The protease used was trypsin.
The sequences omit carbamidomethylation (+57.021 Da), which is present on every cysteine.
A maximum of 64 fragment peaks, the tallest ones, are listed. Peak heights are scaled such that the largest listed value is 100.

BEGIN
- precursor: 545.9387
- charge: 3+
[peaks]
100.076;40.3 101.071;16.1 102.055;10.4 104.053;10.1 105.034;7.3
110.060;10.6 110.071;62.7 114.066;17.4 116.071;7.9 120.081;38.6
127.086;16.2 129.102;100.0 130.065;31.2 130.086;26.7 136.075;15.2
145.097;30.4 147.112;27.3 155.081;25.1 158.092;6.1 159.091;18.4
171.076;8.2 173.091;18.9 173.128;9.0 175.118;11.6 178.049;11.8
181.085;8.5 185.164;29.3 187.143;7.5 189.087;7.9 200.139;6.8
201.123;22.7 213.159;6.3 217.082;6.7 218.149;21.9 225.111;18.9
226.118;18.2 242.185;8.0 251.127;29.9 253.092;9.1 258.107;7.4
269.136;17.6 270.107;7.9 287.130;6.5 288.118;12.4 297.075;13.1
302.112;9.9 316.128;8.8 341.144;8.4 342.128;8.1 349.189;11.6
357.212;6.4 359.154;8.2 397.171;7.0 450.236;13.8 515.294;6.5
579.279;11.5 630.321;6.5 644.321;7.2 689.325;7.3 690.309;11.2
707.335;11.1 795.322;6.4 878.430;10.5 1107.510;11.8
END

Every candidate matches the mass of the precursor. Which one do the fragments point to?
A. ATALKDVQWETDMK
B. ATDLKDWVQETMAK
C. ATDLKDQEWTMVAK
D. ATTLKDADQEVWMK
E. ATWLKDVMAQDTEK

Answer: B

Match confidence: 0.99
Identified fragments:
m/z 101.071: imm. Q
m/z 102.055: imm. E
m/z 104.053: imm. M
m/z 129.102: y1-H2O
m/z 130.086: y1-NH3
m/z 145.097: a2
m/z 147.112: y1
m/z 155.081: b2-H2O
m/z 159.091: imm. W
m/z 173.091: b2
m/z 200.139: y2-H2O
m/z 201.123: y2-NH3
m/z 218.149: y2
m/z 270.107: b3-H2O
m/z 288.118: b3
m/z 341.144: internal QET-H2O
m/z 349.189: y3
m/z 357.212: internal DLK
m/z 359.154: internal QET
m/z 450.236: y4
m/z 579.279: y5
m/z 644.321: b6
m/z 689.325: y6-H2O
m/z 690.309: y6-NH3
m/z 707.335: y6
m/z 1107.510: y9